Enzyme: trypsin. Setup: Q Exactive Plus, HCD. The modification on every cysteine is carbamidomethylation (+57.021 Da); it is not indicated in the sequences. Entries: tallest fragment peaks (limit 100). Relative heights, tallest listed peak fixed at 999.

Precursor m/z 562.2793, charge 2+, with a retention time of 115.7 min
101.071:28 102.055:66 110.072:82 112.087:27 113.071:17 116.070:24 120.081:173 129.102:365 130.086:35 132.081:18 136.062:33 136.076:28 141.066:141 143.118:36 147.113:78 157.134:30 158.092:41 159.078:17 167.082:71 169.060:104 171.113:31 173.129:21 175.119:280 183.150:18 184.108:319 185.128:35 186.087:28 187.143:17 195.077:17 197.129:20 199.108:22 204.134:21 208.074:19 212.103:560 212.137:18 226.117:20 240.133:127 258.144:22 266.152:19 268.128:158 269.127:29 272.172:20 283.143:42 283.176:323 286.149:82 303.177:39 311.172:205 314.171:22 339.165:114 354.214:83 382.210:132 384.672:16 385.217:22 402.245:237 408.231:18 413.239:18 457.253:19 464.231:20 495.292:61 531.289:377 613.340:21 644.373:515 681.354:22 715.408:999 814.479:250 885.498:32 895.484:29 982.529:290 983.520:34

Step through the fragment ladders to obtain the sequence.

Precursor neutral mass is 1122.544 Da (m/z 562.2793, charge state 2+).

y series, read from the C-terminus, starting from water plus a proton (19.018):
y1 175.119: +156.101 = R
y2 303.177: +128.058 = Q
y3 402.245: +99.068 = V
y4 531.289: +129.044 = E
y5 644.373: +113.084 = L/I
y6 715.408: +71.035 = A
y7 814.479: +99.071 = V
Last y ion to MH+: 309.07 = an open gap

Partial sequence: <gap 309.07>VALEVQR. L = Leu or Ile.

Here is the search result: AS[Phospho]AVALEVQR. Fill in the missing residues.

309.07 = AS[Phospho]A (calculated 309.073)
Calculated mass 1122.543 Da; observed 1122.544 Da.

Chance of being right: 99%
Identified fragments:
- imm(Q), 101.071
- imm(E), 102.055
- imm(R-NH3), 112.087
- b2-H3PO4, 141.066
- internal-AV-CO, 143.118
- internal-AL-CO, 157.134
- y1-NH3, 158.092
- internal-AV, 171.113
- y1, 175.119
- internal-AL, 185.128
- b3-H3PO4, 212.103
- y2-NH3, 286.149
- y2, 303.177
- b4-H3PO4, 311.172
- internal-ALE, 314.171
- b5-H3PO4, 382.210
- y3-NH3, 385.217
- y3, 402.245
- internal-VALE, 413.239
- b6-H3PO4, 495.292
- y4, 531.289
- y5, 644.373
- y6, 715.408
- y7, 814.479